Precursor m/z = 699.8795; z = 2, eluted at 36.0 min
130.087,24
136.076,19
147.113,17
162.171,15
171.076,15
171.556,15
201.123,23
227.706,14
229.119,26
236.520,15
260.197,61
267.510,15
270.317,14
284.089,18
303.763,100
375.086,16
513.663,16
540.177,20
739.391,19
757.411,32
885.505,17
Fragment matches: 147.113 [y1+ +K], 260.197 [y2+ +L], 757.411 [y7+], 885.505 [y8+ +K], 229.119 [b2+ +VE], 130.087 [y1-NH3+], 201.123 [a2+]
Leading candidate: VEGDLKGPEVDLK (about even) / VEGDLKGPEVDIK (about even)
The I/L forms fit the peaks equally well.
Precursor neutral mass: 1397.744 Da

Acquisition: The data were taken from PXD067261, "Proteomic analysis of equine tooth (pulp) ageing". The sample was taken from Equus caballus. Label-free proteomics of horse cheek tooth dental pulp to characterise protein changes with ageing and dental disease. Teeth came from mature adult, old healthy and diseased (apical infection) horses, with old healthy teeth as age-matched controls for disease. Sample details: material: dental pulp of cheek tooth; extract: guanidine hydrochloride extract. Enzyme used for proteolysis: trypsin. The spectra were recorded on Q Exactive HF.